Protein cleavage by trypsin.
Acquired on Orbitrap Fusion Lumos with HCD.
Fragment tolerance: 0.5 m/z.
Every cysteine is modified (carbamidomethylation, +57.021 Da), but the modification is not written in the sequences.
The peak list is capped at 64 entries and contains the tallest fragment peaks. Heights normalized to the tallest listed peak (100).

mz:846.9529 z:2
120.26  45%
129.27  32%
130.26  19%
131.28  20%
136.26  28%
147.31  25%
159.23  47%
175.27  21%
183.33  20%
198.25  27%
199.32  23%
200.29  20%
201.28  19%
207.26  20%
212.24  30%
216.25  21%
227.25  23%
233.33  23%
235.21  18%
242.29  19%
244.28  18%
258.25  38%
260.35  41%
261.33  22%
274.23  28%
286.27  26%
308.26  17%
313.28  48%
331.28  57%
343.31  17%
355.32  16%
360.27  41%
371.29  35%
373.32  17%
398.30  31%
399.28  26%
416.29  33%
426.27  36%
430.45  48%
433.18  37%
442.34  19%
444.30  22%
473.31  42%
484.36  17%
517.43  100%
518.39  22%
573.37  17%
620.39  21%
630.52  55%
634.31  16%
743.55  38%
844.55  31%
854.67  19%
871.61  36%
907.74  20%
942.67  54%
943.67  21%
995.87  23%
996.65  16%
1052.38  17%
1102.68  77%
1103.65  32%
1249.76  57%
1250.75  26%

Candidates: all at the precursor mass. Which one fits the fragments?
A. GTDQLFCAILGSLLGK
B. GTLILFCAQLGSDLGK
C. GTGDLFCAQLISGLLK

C (GTGDLFCAQLISGLLK). Matched b and y ions: 6 for A, 3 for B and 15 for C.

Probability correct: 0.99
Annotation: 120.26 [imm F], 129.27 [y1-H2O], 131.28 [a2], 147.31 [y1], 159.23 [b2], 198.25 [b3-H2O], 216.25 [b3], 242.29 [y2-H2O], 260.35 [y2], 313.28 [b4-H2O], 331.28 [b4], 355.32 [y3-H2O], 373.32 [y3], 416.29 [a5], 426.27 [b5-H2O], 430.45 [y4], 444.30 [b5], 517.43 [y5], 518.39 [y5 M+1], 573.37 [b6-H2O], 630.52 [y6], 743.55 [y7], 854.67 [y8-NH3], 871.61 [y8], 942.67 [y9], 943.67 [y9 M+1], 1102.68 [y10], 1103.65 [y10 M+1], 1249.76 [y11], 1250.75 [y11 M+1]